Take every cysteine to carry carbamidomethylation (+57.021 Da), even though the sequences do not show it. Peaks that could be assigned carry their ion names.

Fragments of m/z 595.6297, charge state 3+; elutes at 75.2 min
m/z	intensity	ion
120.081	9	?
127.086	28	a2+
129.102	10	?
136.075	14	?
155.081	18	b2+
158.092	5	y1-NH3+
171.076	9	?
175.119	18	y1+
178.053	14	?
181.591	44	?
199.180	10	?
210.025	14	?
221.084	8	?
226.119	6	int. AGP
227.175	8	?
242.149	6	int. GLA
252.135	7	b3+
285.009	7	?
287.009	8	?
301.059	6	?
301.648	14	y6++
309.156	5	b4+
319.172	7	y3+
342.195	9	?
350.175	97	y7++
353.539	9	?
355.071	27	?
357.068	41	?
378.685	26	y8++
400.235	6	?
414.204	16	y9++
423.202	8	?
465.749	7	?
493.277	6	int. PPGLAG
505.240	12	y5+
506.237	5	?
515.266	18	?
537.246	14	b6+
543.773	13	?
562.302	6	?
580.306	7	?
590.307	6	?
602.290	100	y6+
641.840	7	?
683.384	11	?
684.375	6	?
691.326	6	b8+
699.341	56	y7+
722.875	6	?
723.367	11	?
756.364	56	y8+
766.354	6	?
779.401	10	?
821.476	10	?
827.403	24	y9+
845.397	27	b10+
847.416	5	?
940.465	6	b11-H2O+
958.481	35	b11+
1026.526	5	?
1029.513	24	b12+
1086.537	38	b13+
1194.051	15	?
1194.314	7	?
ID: GPPGPMGPPGLAGPPGESGR
Confidence: firm, 99%
Also possible: none found
Molecular formula: C77H121N23O24S | Error: -0.2 ppm | Cleavages seen: 13 of 19 | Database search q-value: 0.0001 | Protein match: Collagen alpha-1(I) chain (COL1A1, P02452) | Taxon: Homo sapiens | Order not fixed by the main ion series: G1-P2, P5-M6, G7-P8, P9-G10, G16-E17, S18-G19

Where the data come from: Taxonomy: Homo sapiens. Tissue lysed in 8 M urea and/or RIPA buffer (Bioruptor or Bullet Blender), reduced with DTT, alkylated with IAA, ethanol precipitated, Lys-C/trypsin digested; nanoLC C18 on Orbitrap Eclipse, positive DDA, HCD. Recorded for this sample: material: sural nerve tissue, fresh frozen; extract: RIPA buffer then 8 M urea, Bullet Blender; dose: 600 µg tissue. Proteins were cut into peptides with trypsin. Data were collected with HCD fragmentation on Orbitrap Eclipse.